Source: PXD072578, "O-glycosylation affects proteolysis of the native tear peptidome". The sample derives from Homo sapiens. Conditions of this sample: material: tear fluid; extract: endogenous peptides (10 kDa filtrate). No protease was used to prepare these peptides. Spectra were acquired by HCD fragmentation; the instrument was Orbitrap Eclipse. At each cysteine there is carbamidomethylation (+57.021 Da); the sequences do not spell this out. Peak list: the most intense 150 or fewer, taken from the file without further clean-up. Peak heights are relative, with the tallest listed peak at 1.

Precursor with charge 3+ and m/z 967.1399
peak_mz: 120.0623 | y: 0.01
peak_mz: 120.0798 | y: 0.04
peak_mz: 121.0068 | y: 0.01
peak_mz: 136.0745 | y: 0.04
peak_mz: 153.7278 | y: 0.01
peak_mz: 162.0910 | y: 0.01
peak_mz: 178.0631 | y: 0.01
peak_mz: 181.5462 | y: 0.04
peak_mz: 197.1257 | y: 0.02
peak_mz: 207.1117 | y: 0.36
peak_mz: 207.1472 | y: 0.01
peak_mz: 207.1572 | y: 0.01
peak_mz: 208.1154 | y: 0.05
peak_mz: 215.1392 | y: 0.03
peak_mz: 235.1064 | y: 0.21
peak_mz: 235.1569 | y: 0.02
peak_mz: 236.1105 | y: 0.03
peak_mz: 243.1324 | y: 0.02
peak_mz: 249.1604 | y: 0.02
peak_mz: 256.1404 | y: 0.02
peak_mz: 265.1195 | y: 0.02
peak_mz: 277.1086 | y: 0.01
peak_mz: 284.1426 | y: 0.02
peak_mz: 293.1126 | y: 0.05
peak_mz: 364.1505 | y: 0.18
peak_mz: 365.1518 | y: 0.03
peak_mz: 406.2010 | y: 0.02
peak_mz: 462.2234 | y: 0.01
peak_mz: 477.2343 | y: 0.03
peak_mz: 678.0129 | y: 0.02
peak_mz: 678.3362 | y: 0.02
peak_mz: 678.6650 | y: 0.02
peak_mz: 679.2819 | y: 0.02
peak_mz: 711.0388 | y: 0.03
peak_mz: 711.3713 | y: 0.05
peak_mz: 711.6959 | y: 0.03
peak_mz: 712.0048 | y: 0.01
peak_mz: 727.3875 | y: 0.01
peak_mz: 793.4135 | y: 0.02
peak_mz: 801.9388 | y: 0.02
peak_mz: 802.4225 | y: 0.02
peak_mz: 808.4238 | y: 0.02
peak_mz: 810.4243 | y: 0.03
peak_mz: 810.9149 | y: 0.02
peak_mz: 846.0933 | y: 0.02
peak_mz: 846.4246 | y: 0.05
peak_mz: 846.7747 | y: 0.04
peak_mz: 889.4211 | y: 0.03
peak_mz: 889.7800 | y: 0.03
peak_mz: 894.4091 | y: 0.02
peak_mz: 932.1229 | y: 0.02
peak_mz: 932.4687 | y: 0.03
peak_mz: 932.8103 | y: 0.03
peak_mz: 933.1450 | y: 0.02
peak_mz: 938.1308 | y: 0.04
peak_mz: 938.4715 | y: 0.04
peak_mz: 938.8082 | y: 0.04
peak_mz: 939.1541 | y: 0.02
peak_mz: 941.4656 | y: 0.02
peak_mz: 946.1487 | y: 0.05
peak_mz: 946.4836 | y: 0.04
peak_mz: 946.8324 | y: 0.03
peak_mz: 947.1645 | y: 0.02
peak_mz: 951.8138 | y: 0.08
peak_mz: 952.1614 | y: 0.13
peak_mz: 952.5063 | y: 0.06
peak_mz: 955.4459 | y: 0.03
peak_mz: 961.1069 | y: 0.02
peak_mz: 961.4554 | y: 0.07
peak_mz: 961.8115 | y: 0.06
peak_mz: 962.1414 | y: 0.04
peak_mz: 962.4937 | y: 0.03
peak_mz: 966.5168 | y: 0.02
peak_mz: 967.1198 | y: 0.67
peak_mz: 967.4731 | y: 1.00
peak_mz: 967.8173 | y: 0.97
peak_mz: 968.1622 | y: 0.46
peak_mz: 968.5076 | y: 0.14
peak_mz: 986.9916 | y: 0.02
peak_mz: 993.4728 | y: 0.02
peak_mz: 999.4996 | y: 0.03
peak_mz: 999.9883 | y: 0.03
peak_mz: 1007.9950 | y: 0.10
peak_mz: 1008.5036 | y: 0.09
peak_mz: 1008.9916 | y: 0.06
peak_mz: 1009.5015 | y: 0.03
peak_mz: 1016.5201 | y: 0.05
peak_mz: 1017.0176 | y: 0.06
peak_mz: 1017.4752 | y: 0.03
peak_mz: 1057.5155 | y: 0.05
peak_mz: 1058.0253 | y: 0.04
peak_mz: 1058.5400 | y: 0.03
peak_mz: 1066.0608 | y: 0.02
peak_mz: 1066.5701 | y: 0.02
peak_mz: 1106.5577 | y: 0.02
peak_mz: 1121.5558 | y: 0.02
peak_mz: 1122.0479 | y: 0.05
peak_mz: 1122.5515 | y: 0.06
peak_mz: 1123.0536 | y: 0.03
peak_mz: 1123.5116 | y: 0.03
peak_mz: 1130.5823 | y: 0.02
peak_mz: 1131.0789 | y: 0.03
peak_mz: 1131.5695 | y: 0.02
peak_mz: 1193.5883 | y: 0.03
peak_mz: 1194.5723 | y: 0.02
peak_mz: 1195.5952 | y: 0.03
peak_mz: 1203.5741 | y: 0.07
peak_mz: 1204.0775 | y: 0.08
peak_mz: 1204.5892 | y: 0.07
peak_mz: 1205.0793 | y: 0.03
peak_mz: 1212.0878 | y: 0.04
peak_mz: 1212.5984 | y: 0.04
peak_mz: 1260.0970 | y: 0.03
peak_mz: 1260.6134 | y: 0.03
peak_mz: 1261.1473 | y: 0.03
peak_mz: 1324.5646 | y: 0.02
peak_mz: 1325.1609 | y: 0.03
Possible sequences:
1) SFEIYEVPWENRRSLVKSRCQES [0.99]
Elemental formula: C126H195N37O40S
Monoisotopic mass: 2898.4083 Da
Explained intensity: 33%
Bonds covered: 13 of 22
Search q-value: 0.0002
Source protein: Cystatin-SN (CST1, P01037)
Residues: 119-141
Species: Homo sapiens
Observed mass: 2898.398 Da
Fragment annotation: 207.1117 a(2) | 235.1064 b(2) | 364.1505 b(3) | 1007.9950 y(16)-17(2+) | 1008.5036 y(16)-17(2+)+i | 1204.0775 y(19)-17(2+)+i | 1204.5892 y(19)-17(2+)+2i | 961.4554 prec-17(3+) | 1203.5741 y(19)-17(2+) | 1122.5515 y(18)-17(2+)+i | 1017.0176 y(16)(2+)+i | 1016.5201 y(16)(2+) | 846.4246 y(20)(3+)+i | 293.1126 int YE | 208.1154 a(2)+i | 1122.0479 y(18)-17(2+) | 1057.5155 y(17)-17(2+) | 120.0798 imm F | 1058.0253 y(17)-17(2+)+i | 136.0745 imm Y | 938.4715 y(22)(3+)+i | 938.1308 y(22)(3+) | 938.8082 y(22)(3+)+2i | 1212.5984 y(19)(2+)+i | 1212.0878 y(19)(2+) | 1058.5400 b(17)-18(2+) | 365.1518 b(3)+i | 215.1392 int EI-28 | 810.4243 y(13)(2+) | 1193.5883 y(10) | 1123.0536 y(18)-17(2+)+2i | 236.1105 b(2)+i | 477.2343 b(4) | 1131.0789 y(18)(2+)+i | 1066.5701 y(17)(2+)+i | 1130.5823 y(18)(2+) | 846.0933 y(20)(3+) | 1121.5558 y(18)-18(2+) | 894.4091 y(7) | 265.1195 int YE-28 | 1106.5577 y(9) | 993.4728 y(8) | 679.2819 y(5) | 1066.0608 y(17)(2+) | 243.1324 int EI